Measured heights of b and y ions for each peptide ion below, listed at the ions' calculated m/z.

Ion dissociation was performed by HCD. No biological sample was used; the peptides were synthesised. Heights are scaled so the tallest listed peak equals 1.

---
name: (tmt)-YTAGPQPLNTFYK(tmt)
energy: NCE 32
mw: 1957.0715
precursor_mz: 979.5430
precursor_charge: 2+
moz: [376.276, 393.234, 494.281, 539.339, 556.321, 565.318, 622.340, 668.877, 686.407, 697.388, 719.393, 732.906, 783.430, 787.455, 847.451, 901.498, 944.504, 1014.582, 1057.588, 1111.635, 1171.631, 1239.693, 1272.679, 1336.746, 1393.768, 1419.747, 1464.805, 1565.853, 1582.810]
height: [0.650, 0.620, 0.660, 0.520, 0.060, 0.710, 0.730, 0.030, 0.360, 0.030, 0.060, 0.010, 0.030, 0.330, 0.880, 0.390, 0.030, 0.080, 0.160, 1.000, 0.140, 0.050, 0.080, 0.270, 0.340, 0.080, 0.160, 0.160, 0.070]
label: ["y(1)", "b(1)", "b(2)", "y(2)", "y(7)^2", "b(3)", "b(4)", "y(9)^2", "y(3)", "y(10)^2", "b(5)", "y(11)^2", "y(12)^2", "y(4)", "b(6)", "y(5)", "b(7)", "y(6)", "b(8)", "y(7)", "b(9)", "y(8)", "b(10)", "y(9)", "y(10)", "b(11)", "y(11)", "y(12)", "b(12)"]

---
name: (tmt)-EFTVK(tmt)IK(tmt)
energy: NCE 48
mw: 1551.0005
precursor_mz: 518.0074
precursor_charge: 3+
moz: [359.213, 376.276, 423.812, 473.347, 489.360, 506.281, 523.871, 532.331, 588.873, 597.405, 607.329, 706.397, 846.618, 945.686]
height: [1.000, 0.970, 0.100, 0.080, 0.600, 0.510, 0.120, 0.190, 0.030, 0.130, 0.730, 0.330, 0.080, 0.030]
label: ["b(1)", "y(1)", "y(3)^2", "y(4)^2", "y(2)", "b(2)", "y(5)^2", "b(5)^2", "b(6)^2", "y(6)^2", "b(3)", "b(4)", "y(3)", "y(4)"]

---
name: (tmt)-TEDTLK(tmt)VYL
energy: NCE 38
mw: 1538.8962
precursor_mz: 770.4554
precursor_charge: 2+
moz: [295.165, 331.218, 460.260, 573.842, 575.287, 623.376, 676.335, 704.908, 751.492, 789.419, 864.576, 965.623, 1080.650, 1209.693]
height: [0.040, 0.200, 0.190, 1.000, 0.670, 0.610, 0.200, 0.310, 0.160, 0.200, 0.050, 0.170, 0.060, 0.060]
label: ["y(2)", "b(1)", "b(2)", "b(6)^2", "b(3)", "b(7)^2", "b(4)", "b(8)^2", "y(4)", "b(5)", "y(5)", "y(6)", "y(7)", "y(8)"]

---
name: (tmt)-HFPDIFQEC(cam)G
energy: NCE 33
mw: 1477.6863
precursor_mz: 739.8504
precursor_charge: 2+
moz: [236.070, 365.113, 367.229, 420.234, 493.171, 493.768, 514.298, 557.798, 622.319, 640.240, 702.334, 726.377, 839.461, 965.403, 986.530, 1114.588, 1243.631]
height: [0.740, 0.140, 0.430, 0.650, 0.060, 0.280, 0.850, 0.440, 0.260, 0.030, 0.030, 1.000, 0.750, 0.020, 0.590, 0.250, 0.230]
label: ["y(2)", "y(3)", "b(1)", "b(5)^2", "y(4)", "b(6)^2", "b(2)", "b(7)^2", "b(8)^2", "y(5)", "b(9)^2", "b(4)", "b(5)", "y(8)", "b(6)", "b(7)", "b(8)"]

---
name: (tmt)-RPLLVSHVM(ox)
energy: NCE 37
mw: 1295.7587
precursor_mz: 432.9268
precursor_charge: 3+
moz: [166.053, 193.639, 265.122, 298.708, 355.250, 386.271, 404.784, 448.300, 516.829, 596.408, 709.492, 808.561, 895.593]
height: [0.430, 0.020, 0.080, 0.030, 0.100, 0.110, 0.290, 1.000, 0.230, 0.040, 0.140, 0.160, 0.530]
label: ["y(1)", "b(1)^2", "y(2)", "b(3)^2", "b(4)^2", "b(1)", "b(5)^2", "b(6)^2", "b(7)^2", "b(3)", "b(4)", "b(5)", "b(6)"]

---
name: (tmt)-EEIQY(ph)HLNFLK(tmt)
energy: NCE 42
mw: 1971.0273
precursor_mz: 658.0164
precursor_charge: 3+
moz: [359.213, 376.276, 488.255, 489.360, 500.811, 555.247, 601.339, 611.789, 636.428, 668.810, 729.398, 742.345, 750.471, 863.555, 972.428, 1000.614, 1109.487]
height: [0.150, 0.650, 0.580, 0.430, 0.020, 0.190, 0.530, 0.040, 0.310, 0.110, 1.000, 0.020, 0.400, 0.150, 0.390, 0.020, 0.020]
label: ["b(1)", "y(1)", "b(2)", "y(2)", "y(6)^2", "b(6)^2", "b(3)", "b(7)^2", "y(3)", "b(8)^2", "b(4)", "b(9)^2", "y(4)", "y(5)", "b(5)", "y(6)", "b(6)"]

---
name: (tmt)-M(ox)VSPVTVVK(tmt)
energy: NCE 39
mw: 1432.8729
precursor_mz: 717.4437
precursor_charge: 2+
moz: [376.276, 377.206, 436.294, 475.344, 476.274, 563.306, 574.413, 675.460, 759.427, 774.529, 860.475, 871.581, 958.613, 1057.682]
height: [1.000, 0.460, 0.020, 0.600, 0.190, 0.250, 0.330, 0.460, 0.060, 0.060, 0.050, 0.800, 0.370, 0.210]
label: ["y(1)", "b(1)", "y(6)^2", "y(2)", "b(2)", "b(3)", "y(3)", "y(4)", "b(5)", "y(5)", "b(6)", "y(6)", "y(7)", "y(8)"]

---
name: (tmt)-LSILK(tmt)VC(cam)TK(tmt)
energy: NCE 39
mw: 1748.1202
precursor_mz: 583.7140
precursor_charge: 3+
moz: [343.254, 376.276, 430.286, 477.323, 507.360, 543.370, 547.344, 556.894, 603.886, 636.909, 637.354, 656.454, 660.428, 687.433, 703.944, 736.422, 1093.680]
height: [0.530, 0.420, 0.440, 0.330, 0.540, 0.380, 0.290, 0.290, 0.450, 0.160, 0.580, 0.260, 0.230, 0.090, 1.000, 0.490, 0.050]
label: ["b(1)", "y(1)", "b(2)", "y(2)", "b(5)^2", "b(3)", "y(5)^2", "b(6)^2", "y(6)^2", "b(7)^2", "y(3)", "b(4)", "y(7)^2", "b(8)^2", "y(8)^2", "y(4)", "y(5)"]

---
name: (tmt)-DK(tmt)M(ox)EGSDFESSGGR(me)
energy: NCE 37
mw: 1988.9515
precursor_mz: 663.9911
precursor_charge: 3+
moz: [189.135, 246.156, 303.178, 345.197, 351.731, 390.210, 425.249, 477.242, 489.770, 518.281, 561.797, 606.284, 619.310, 692.845, 753.353, 757.366, 800.882, 823.388, 868.380, 872.909, 901.419, 955.412, 1012.433, 1141.476]
height: [0.380, 0.050, 0.100, 0.510, 0.250, 0.150, 0.060, 0.630, 0.170, 0.070, 0.080, 0.240, 0.640, 0.120, 1.000, 0.210, 0.060, 0.110, 0.190, 0.040, 0.070, 0.110, 0.330, 0.120]
label: ["y(1)", "y(2)", "y(3)", "b(1)", "b(2)^2", "y(4)", "b(3)^2", "y(5)", "b(4)^2", "b(5)^2", "b(6)^2", "y(6)", "b(7)^2", "b(8)^2", "y(7)", "b(9)^2", "b(10)^2", "y(13)^2", "y(8)", "b(12)^2", "b(13)^2", "y(9)", "y(10)", "y(11)"]

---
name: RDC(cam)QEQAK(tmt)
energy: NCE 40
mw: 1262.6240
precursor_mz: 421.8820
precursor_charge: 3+
moz: [216.587, 224.160, 272.135, 376.276, 432.166, 447.313, 560.225, 575.371, 689.267]
height: [0.030, 0.020, 0.480, 1.000, 0.490, 0.810, 0.330, 0.110, 0.150]
label: ["b(3)^2", "y(2)^2", "b(2)", "y(1)", "b(3)", "y(2)", "b(4)", "y(3)", "b(5)"]

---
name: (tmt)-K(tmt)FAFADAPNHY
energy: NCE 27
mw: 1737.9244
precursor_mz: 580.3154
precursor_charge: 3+
moz: [182.081, 294.218, 319.140, 367.752, 403.270, 433.183, 476.805, 512.323, 530.236, 569.837, 601.273, 605.355, 653.882, 710.903, 779.433, 787.337, 934.405, 1209.703]
height: [0.020, 0.030, 0.280, 0.020, 0.090, 0.020, 0.050, 0.050, 0.050, 0.990, 0.210, 0.560, 0.100, 1.000, 0.020, 0.010, 0.020, 0.020]
label: ["y(1)", "b(1)^2", "y(2)", "b(2)^2", "b(3)^2", "y(3)", "b(4)^2", "b(5)^2", "y(4)", "b(6)^2", "y(5)", "b(7)^2", "b(8)^2", "b(9)^2", "b(10)^2", "y(7)", "y(8)", "b(7)"]

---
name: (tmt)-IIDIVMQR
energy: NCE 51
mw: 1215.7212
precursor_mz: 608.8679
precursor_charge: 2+
moz: [175.119, 303.178, 343.254, 434.218, 456.338, 533.286, 571.365, 646.370, 684.449, 761.397, 783.518, 874.482]
height: [0.340, 0.050, 0.230, 0.040, 0.100, 0.030, 1.000, 0.140, 0.130, 0.020, 0.020, 0.010]
label: ["y(1)", "y(2)", "b(1)", "y(3)", "b(2)", "y(4)", "b(3)", "y(5)", "b(4)", "y(6)", "b(5)", "y(7)"]